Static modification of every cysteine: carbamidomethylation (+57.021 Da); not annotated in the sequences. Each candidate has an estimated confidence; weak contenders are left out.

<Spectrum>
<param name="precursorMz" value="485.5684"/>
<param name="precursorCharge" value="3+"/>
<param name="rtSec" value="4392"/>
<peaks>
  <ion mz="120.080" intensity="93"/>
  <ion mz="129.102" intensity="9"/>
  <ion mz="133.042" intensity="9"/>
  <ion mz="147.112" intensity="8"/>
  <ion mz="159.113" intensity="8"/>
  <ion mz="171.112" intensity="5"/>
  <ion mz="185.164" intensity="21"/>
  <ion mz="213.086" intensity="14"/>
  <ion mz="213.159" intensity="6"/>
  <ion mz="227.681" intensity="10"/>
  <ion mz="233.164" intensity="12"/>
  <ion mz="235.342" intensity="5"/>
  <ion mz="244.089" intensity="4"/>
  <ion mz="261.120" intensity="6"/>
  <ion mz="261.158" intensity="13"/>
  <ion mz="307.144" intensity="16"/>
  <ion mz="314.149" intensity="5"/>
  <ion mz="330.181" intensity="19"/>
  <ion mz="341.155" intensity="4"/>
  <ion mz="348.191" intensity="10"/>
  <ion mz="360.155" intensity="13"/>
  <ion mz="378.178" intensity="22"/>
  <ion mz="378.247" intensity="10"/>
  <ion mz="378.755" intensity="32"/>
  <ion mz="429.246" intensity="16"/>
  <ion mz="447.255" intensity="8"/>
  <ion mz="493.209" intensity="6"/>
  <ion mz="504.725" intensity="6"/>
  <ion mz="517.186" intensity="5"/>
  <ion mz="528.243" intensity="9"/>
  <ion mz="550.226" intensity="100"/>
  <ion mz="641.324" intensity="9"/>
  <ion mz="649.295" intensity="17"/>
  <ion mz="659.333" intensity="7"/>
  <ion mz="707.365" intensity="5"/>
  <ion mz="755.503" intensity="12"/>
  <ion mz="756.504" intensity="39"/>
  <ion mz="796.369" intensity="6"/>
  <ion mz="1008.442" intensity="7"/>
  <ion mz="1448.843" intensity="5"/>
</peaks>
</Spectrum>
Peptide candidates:
1. LFSVPDFVGDACK (secure, 99%)
Mods: only the fixed ones
Chemical formula: C66H99N15O20S
Precursor error: -5.3 ppm
Matched intensity: 69%
Cleavages seen: 10 of 12
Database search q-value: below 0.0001
Protein: Major vault protein (MVP, Q14764)
Observed mass: 1453.683 Da
Stretches of unproven order: L1-F2, P5-D6
Fragment matches: 147.112 -> y1 +K, 307.144 -> y2 +C, 378.178 -> y3 +A, 493.209 -> y4 +D, 550.226 -> y5 +G, 649.295 -> y6 +V, 796.369 -> y7 +F, 1008.442 -> y9 +PD, 504.725 -> y9²⁺, 261.158 -> b2 +LF, 348.191 -> b3 +S, 447.255 -> b4 +V, 659.333 -> b6 +PD, 129.102 -> y1-H2O, 330.181 -> b3-H2O, 429.246 -> b4-H2O, 641.324 -> b6-H2O, 233.164 -> a2, 213.086 -> internal PD, 360.155 -> internal PDF, 120.080 -> imm F, 133.042 -> imm C(cam)

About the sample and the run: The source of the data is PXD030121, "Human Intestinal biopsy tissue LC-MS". Sample species: Homo sapiens. Sample details: material: colon biopsy tissue; clinical group: severe ulcerative colitis; treatment: none (no infliximab history). Protease used: trypsin. Setup: Orbitrap Exploris 480, HCD.